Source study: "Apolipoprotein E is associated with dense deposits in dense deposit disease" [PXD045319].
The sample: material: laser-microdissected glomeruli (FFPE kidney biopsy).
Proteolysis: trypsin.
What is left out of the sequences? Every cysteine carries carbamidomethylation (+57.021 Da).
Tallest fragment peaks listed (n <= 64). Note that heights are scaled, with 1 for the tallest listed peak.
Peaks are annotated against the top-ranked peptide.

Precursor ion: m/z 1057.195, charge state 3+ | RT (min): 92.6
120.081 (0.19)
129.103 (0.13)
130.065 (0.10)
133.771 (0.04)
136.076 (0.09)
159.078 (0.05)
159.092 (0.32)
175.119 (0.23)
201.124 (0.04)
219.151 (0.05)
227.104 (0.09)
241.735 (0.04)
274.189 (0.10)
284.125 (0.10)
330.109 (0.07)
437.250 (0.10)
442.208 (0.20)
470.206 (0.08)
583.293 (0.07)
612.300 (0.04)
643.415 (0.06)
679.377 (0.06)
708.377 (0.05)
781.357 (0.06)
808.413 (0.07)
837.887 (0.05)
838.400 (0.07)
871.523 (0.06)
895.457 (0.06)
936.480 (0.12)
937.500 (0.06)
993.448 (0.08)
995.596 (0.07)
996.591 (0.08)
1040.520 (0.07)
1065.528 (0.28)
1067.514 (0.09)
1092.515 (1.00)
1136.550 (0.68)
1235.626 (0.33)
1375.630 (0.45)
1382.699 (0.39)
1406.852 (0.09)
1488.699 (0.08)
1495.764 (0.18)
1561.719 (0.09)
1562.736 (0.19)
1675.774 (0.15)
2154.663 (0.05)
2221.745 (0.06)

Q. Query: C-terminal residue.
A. Arginine (R).

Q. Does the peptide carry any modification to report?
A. Yes - cyclisation to pyroglutamate on the N-terminus and oxidation on M3.

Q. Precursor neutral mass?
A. 3168.563 Da, from (m/z − 1.00728) × 3.

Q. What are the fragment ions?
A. y1 +R (175.119), y2 +V (274.189), y3 +Y (437.250), y5 +EL (679.377), y6 +E (808.413), y7 +Q (936.480), y8 +E (1065.528), y9 +A (1136.550), y10 +V (1235.626), y11 +F (1382.699), y12 +I (1495.764), b3 +(pyro)-QAM(ox) (330.109), b9 (993.448), b10 +V (1092.515), b13 +PEG (1375.630), b14 +W (1561.719), b14(2+) (781.357), b15(2+) +L (837.887), int(PE) (227.104), int(PEG) (284.125), int(PEGW) (470.206), immonium F (120.081), immonium Y (136.076), immonium W (159.092)

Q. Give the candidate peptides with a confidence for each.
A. (pyro)-QAM(ox)LGQVHEVPEGWLIFVAEQEELYVR
Certainty: 0.99

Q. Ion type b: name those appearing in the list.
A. b3, b9, b10, b13, b14 and b15.